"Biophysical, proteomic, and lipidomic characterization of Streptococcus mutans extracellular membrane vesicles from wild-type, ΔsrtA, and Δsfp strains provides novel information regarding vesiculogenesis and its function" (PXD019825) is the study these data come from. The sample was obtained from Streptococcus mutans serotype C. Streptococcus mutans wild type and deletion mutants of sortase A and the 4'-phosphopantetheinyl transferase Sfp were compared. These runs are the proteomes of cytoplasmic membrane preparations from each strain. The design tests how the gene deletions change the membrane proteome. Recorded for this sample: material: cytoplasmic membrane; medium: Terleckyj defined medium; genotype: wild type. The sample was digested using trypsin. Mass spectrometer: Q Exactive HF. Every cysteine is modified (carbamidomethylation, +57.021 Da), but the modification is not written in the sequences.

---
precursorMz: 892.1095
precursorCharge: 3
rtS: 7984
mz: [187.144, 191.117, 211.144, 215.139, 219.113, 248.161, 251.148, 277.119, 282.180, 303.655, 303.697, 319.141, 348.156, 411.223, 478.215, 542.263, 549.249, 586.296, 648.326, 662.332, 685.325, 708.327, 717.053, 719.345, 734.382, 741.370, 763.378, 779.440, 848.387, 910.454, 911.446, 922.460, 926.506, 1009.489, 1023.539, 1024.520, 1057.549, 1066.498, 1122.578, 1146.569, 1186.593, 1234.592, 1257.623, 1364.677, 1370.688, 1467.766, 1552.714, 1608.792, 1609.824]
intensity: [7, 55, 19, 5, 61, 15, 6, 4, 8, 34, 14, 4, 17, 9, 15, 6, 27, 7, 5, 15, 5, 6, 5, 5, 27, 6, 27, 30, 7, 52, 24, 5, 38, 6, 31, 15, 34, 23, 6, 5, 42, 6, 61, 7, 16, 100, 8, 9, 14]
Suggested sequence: AFEASYFHLPAFGNVIFTIADDTK
How sure: high, 99%
Mods: none
Monoisotopic mass: 2673.3115 Da
Intensity explained: 39%
Cleavages seen: 12 of 23
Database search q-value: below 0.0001
Protein: Carbamoyl phosphate synthase large chain (carB, Q8DUP3)
Residues: 924-947
Organism: Streptococcus mutans
Stretches of unproven order: A1-F2, A4-L9, P10-A11, F12-N14, T23-K24
Ions assigned: a2 = 191.12, b2 = 219.11, y2 = 248.16, int. LPA = 282.18, int. FGN = 319.14, b3 = 348.16, y4 = 478.22, y5 = 549.25, int. PAFGNV = 586.30, y6 = 662.33, y7 = 763.38, y8 = 910.45, y9 = 1023.54, b9 = 1066.50, b11 = 1234.59, b14 = 1552.71